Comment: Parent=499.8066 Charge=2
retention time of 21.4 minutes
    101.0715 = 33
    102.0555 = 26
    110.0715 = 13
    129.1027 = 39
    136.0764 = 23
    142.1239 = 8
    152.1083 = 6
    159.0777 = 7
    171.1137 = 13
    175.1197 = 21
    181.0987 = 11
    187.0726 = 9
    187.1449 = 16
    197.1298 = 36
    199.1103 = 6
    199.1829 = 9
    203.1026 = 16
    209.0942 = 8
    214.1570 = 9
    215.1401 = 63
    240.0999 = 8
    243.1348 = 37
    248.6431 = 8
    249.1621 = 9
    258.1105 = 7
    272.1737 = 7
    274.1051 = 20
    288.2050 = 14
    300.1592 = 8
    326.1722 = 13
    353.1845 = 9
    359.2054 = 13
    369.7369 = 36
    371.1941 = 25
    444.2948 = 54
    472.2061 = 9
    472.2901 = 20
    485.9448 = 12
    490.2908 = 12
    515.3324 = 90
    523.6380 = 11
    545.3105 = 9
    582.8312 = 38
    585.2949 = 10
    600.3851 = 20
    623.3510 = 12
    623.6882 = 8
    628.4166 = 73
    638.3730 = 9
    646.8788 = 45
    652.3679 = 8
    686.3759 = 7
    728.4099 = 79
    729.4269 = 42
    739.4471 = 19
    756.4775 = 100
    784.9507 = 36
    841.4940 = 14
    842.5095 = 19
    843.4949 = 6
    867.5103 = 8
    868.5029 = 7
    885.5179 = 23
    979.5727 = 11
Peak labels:
- immonium Q, 101.07
- immonium E, 102.06
- y1, 175.12
- a2, 215.14
- b2, 243.13
- y2, 288.21
- b3-H2O, 353.18
- b3, 371.19
- y4, 444.29
- y5, 515.33
- y6, 628.42
- y7-NH3, 739.45
- y7, 756.48
- y8-H2O, 867.51
- y8, 885.52
Sequence: LEQLAGVIR
Match confidence: 0.99
PTMs: none | Chemical formula: C44H79N13O13 | Mass error: +6.6 ppm | Backbone bonds with an ion: 7 of 8 | Species: Acididesulfobacillus acetoxydans | Residues the ladder does not order: G6-V7
Likely also present: LTEPTSGEIIYKGQHLEKLSPR [z=5] - y2 272.17, y3 359.21, y4 472.29, y5 600.39, y6 729.43, y7 842.51, y8 979.57

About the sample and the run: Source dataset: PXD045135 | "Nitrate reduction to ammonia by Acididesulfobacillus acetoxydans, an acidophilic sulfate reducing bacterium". The sample is from Acididesulfobacillus acetoxydans. The sample: strain: DSM 29876; material: cells; medium: anoxic basal medium with glycerol and yeast extract; time: mid-exponential phase; treatment: nitrate as electron acceptor (20 mM nitrate). Proteins were cut into peptides with trypsin. Acquisition details: instrument Orbitrap Exploris 480, fragmentation HCD.